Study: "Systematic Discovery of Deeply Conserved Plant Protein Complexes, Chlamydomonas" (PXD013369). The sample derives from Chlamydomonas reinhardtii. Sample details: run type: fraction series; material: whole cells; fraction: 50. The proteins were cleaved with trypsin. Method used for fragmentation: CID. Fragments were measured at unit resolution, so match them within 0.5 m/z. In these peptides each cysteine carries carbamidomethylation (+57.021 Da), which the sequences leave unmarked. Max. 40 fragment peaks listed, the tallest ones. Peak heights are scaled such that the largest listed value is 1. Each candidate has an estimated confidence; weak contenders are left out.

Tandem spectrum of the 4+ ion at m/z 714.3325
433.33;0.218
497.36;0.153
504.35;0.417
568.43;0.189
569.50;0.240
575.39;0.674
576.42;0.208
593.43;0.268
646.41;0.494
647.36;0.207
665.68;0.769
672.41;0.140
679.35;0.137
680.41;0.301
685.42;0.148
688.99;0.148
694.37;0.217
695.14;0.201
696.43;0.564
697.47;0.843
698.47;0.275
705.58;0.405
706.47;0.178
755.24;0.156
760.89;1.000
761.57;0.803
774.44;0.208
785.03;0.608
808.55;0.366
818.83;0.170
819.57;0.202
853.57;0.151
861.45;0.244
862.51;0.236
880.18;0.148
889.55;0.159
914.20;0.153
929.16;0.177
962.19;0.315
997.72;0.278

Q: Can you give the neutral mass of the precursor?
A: Using (m/z − 1.00728) × 4, the mass is 2853.301 Da.

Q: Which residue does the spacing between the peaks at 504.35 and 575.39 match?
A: The distance between the peaks is 71.04, which fits the residue mass of alanine (A), 71.04.

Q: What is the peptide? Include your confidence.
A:
* LSEAEAAGAEAHEQLESAQASQAAAEER, probability 0.99

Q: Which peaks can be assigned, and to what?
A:
  433.33 y3
  504.35 y4
  569.50 b12++
  575.39 y5
  576.42 y5 isotope
  646.41 y6
  647.36 y6 isotope
  672.41 b7
  688.99 b14-H2O++
  774.44 y7
  818.83 b16++ or y24+++
  853.57 b17-H2O++
  861.45 y8
  962.19 b19++
  997.72 b20++

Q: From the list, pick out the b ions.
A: b7, b12, b19 and b20.

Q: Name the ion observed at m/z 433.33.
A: Ion y3 is the peak at m/z 433.33: the last 3 residues (EER), charge 1+.

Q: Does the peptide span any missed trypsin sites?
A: None present.